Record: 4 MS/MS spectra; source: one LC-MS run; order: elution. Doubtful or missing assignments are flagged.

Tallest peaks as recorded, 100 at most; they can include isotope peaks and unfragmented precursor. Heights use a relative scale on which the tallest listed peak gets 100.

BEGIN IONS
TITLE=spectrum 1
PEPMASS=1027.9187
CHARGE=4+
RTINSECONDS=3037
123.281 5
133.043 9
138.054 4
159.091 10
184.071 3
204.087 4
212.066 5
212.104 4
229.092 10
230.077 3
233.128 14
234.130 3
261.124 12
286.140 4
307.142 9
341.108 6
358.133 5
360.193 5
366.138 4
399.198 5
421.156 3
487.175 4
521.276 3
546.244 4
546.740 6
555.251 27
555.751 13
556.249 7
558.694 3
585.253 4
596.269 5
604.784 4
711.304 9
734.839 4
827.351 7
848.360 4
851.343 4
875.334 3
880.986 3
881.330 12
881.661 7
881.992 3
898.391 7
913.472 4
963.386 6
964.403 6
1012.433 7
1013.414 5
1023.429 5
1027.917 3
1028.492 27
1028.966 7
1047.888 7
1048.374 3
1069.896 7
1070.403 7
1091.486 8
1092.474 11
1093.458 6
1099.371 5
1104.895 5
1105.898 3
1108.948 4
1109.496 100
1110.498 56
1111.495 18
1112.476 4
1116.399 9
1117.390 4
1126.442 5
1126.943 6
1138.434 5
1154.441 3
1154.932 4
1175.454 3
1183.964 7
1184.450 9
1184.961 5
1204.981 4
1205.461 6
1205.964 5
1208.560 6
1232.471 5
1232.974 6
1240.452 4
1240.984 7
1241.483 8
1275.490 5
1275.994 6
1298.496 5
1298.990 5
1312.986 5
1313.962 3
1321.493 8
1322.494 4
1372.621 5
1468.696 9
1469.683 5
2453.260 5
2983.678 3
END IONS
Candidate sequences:
* IGDTC(cam)DN(-nh3)NQDIDEDGHQNNLDNC(cam)PYVPNANQADHDK (very weak)
* IGDTC(cam)DNN(-nh3)QDIDEDGHQNNLDNC(cam)PYVPNANQADHDK (very weak)
* IGDTC(cam)DNNQ(-nh3)DIDEDGHQNNLDNC(cam)PYVPNANQADHDK (very weak)
Too few site-determining ions to place the modification firmly.
Fragment assignments for the leading candidate:
399.198	y3
585.253	y5
827.351	y7
898.391	y8
1012.433	y9
1109.496	y10
555.251	y10²⁺
1208.560	y11
604.784	y11²⁺
1468.696	y13
734.839	y13²⁺
286.140	b3
1116.399	b10
1069.896	b19²⁺
1126.442	b20²⁺
1183.964	b21²⁺
1240.984	b22²⁺
1321.493	b35³⁺
1091.486	y10-H2O
1092.474	y10-NH3
546.244	y10-H2O²⁺
546.740	y10-NH3²⁺
596.269	y11-NH3²⁺
1099.371	b10-NH3
1175.454	b21-NH3²⁺
1232.471	b22-NH3²⁺
1023.429	p-H2O⁴⁺
1027.917	p⁴⁺
184.071	internal N(-nh3)N-CO
212.066	internal N(-nh3)N
212.104	internal PN
229.092	internal NN
230.077	internal DN
233.128	internal PY-CO
261.124	internal PY
358.133	internal NQD
360.193	internal PYV
133.043	imm C(cam)
234.130	internal PY-CO 13C
555.751	y10²⁺ 13C
556.249	y10²⁺ 13C2
1070.403	b19²⁺ 13C
1110.498	y10 13C
1111.495	y10 13C2
1126.943	b20²⁺ 13C
1232.974	b22-NH3²⁺ 13C
1241.483	b22²⁺ 13C

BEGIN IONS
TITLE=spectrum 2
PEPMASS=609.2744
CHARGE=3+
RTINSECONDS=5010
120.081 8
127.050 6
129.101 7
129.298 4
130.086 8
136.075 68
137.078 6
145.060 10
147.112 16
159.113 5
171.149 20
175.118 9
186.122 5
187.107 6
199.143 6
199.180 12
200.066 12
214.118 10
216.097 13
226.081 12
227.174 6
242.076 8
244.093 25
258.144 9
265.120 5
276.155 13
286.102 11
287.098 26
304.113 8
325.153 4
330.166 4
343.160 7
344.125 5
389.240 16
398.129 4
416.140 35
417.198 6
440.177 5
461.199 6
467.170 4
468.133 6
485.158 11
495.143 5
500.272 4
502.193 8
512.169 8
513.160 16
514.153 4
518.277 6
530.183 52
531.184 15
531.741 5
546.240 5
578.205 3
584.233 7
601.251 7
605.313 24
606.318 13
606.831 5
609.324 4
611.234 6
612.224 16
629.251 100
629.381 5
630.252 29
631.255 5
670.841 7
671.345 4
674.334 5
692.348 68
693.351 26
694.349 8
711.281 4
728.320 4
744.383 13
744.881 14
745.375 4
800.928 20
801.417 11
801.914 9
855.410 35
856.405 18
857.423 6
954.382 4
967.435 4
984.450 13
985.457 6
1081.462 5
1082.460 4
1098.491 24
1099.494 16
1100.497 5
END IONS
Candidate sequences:
* (cam)-DNENVVNEYSSELEK (weak)
* D(cam)NENVVNEYSSELEK (very weak)
Too few site-determining ions to place the modification firmly.
Fragment assignments for the leading candidate:
147.112	y1
276.155	y2
389.240	y3
518.277	y4
605.313	y5
692.348	y6
855.410	y7
984.450	y8
1098.491	y9
287.098	b2
416.140	b3
530.183	b4
629.251	b5
728.320	b6
129.101	y1-H2O
130.086	y1-NH3
258.144	y2-H2O
500.272	y4-H2O
674.334	y6-H2O
1081.462	y9-NH3
398.129	b3-H2O
512.169	b4-H2O
513.160	b4-NH3
612.224	b5-NH3
954.382	b8-NH3
145.060	a1
171.149	internal VV-CO
186.122	internal NV-CO
199.143	internal VV
214.118	internal NV
216.097	internal NE-CO
226.081	internal NE-H2O
244.093	internal NE
286.102	internal SSE-H2O
304.113	internal SSE
330.166	internal SEL
343.160	internal ENV
417.198	internal SSEL
136.075	imm Y
137.078	imm Y 13C
531.184	b4 13C
606.318	y5 13C
630.252	b5 13C
631.255	b5 13C2
693.351	y6 13C
694.349	y6 13C2
985.457	y8 13C
1082.460	y9-NH3 13C
1099.494	y9 13C
1100.497	y9 13C2

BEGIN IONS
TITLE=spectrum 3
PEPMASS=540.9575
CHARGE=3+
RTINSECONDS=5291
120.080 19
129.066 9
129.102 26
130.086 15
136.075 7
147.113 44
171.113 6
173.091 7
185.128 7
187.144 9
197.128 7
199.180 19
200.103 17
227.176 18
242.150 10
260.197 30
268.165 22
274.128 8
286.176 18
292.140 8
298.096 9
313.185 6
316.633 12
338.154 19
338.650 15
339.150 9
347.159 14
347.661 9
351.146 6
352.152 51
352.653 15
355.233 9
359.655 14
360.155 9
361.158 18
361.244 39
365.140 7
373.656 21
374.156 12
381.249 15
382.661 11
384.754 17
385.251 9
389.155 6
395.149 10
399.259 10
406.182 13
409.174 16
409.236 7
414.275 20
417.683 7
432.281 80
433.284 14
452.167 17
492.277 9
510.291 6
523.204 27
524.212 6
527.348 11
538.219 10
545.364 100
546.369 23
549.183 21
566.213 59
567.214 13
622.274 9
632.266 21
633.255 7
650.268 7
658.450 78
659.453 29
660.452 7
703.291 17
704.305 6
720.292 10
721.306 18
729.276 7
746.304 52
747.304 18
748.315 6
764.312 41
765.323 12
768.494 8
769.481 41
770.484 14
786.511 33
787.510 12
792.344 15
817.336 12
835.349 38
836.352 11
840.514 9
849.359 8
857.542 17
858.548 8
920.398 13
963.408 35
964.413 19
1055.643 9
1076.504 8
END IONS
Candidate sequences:
* (carb)-AGPHC(cam)PTAQLIATLK (moderate)
Fragment assignments:
147.113	y1
260.197	y2
361.244	y3
432.281	y4
545.364	y5
658.450	y6
786.511	y7
857.542	y8
1055.643	y10
406.182	b4
566.213	b5
764.312	b7
382.661	b7²⁺
835.349	b8
963.408	b9
129.102	y1-H2O
130.086	y1-NH3
414.275	y4-H2O
768.494	y7-H2O
769.481	y7-NH3
384.754	y7-H2O²⁺
840.514	y8-NH3
746.304	b7-H2O
373.656	b7-H2O²⁺
817.336	b8-H2O
409.174	b8-H2O²⁺
538.219	a5
173.091	internal TA
185.128	internal IA
199.180	internal LI-CO
200.103	internal AQ
227.176	internal LI
242.150	internal QL
268.165	internal IAT-H2O
286.176	internal IAT
292.140	internal GPH
298.096	internal HC(cam)
313.185	internal AQL
355.233	internal QLI
395.149	internal PHC(cam)
399.259	internal LIAT
452.167	internal GPHC(cam)
374.156	b7-H2O²⁺ 13C
433.284	y4 13C
546.369	y5 13C
567.214	b5 13C
659.453	y6 13C
660.452	y6 13C2
747.304	b7-H2O 13C
770.484	y7-NH3 13C
787.510	y7 13C
836.352	b8 13C
858.548	y8 13C
964.413	b9 13C

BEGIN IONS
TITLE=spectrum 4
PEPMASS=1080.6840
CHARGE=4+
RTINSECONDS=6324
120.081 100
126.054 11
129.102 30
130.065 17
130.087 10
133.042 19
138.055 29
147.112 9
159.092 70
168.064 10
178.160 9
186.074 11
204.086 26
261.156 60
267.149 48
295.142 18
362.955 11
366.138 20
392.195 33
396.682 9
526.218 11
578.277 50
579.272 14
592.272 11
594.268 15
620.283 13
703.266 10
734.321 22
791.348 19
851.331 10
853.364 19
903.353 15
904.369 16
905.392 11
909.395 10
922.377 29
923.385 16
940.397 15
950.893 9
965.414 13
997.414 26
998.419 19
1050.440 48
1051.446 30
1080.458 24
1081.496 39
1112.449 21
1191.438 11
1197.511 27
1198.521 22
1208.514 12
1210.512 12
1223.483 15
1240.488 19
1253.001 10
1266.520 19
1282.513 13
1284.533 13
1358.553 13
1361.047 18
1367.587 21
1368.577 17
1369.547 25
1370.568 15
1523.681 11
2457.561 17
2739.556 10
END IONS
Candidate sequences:
* FFTSHNGMQFSTWDNDNDKFEGNC(cam)AEQDGSGW(diox)WMNK (moderate)
* FFTSHNGMQFSTWDNDNDKFEGNC(cam)AEQDGSGWW(diox)MNK (very weak)
Too few site-determining ions to place the modification firmly.
Fragment assignments for the leading candidate:
147.112	y1
261.156	y2
392.195	y3
578.277	y4
853.364	y6
940.397	y7
997.414	y8
1112.449	y9
1240.488	y10
1369.547	y11
295.142	b2
620.283	b5
734.321	b6
791.348	b7
922.377	b8
1050.440	b9
1197.511	b10
1284.533	b11
1210.512	b20²⁺
129.102	y1-H2O
130.087	y1-NH3
1223.483	y10-NH3
904.369	b8-H2O
1266.520	b11-H2O
1367.587	b12-H2O
267.149	a2
120.081	imm F
133.042	imm C(cam)
159.092	imm W
923.385	b8 13C
998.419	y8 13C
1051.446	b9 13C
1198.521	b10 13C

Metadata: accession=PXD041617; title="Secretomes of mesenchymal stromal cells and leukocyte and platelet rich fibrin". The sample originates from Homo sapiens. Recorded for this sample: material: L-PRF conditioned medium; extract: conditioned medium, 3 kDa ultrafiltration. The protease here was trypsin. Instrument and fragmentation method: LTQ Orbitrap Elite, HCD.